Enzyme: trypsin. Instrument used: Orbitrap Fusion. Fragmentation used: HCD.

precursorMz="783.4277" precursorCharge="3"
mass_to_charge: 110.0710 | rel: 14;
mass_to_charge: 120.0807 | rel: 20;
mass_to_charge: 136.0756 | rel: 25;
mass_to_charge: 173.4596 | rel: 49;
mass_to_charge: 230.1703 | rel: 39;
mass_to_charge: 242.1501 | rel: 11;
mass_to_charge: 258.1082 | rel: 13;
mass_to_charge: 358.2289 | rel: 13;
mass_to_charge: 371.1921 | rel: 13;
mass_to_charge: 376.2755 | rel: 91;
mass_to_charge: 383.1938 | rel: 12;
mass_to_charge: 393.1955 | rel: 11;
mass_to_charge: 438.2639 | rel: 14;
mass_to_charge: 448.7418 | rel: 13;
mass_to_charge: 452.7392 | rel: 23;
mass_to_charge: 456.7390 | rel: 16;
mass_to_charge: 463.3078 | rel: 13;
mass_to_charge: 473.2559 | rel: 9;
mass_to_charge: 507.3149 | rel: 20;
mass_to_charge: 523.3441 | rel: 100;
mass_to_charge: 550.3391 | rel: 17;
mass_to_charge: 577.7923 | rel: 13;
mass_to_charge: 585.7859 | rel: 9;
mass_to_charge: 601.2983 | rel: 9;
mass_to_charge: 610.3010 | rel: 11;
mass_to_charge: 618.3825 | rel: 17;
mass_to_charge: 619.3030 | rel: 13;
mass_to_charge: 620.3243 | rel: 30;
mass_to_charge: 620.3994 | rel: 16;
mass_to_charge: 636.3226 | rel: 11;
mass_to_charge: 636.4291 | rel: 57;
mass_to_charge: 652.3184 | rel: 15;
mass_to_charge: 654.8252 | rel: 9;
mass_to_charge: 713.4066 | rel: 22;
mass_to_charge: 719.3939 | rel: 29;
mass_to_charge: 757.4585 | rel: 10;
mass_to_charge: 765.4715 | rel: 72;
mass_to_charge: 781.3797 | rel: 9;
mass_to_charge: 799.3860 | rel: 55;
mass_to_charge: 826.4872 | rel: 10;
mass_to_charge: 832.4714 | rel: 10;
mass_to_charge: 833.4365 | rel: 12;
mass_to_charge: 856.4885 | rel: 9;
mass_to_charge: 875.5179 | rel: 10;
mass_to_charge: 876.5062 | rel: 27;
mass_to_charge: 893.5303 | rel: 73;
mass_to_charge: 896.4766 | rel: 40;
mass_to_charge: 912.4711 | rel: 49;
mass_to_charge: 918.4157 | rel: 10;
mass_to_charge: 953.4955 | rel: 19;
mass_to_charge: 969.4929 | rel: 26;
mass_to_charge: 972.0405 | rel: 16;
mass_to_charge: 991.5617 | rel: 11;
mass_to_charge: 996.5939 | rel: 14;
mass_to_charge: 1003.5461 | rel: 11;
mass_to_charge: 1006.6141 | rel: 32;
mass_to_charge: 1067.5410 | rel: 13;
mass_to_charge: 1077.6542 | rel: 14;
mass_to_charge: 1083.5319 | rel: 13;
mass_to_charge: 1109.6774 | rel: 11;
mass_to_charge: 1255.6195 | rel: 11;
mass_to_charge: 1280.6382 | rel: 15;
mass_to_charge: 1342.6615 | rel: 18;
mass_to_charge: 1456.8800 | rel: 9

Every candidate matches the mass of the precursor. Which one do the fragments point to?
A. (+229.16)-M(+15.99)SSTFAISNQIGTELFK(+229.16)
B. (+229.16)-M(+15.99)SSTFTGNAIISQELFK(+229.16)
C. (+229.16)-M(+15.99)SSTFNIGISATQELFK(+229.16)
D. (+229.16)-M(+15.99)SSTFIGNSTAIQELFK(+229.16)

Final answer: D, (+229.16)-M(+15.99)SSTFIGNSTAIQELFK(+229.16).

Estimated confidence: confident
Peak annotations: 120.0807 = immonium F, 230.1703 = cleaved tag, 242.1501 = internal-IQ, 258.1082 = internal-QE, 371.1921 = internal-IQE, 376.2755 = y1, 438.2639 = y5-H2O^2, 523.3441 = y2, 636.4291 = y3, 652.3184 = b4, 765.4715 = y4, 781.3797 = b5-H2O, 799.3860 = b5, 875.5179 = y5-H2O, 876.5062 = y5-NH3, 893.5303 = y5, 912.4711 = b6, 969.4929 = b7, 1006.6141 = y6, 1077.6542 = y7, 1083.5319 = b8, 1342.6615 = b11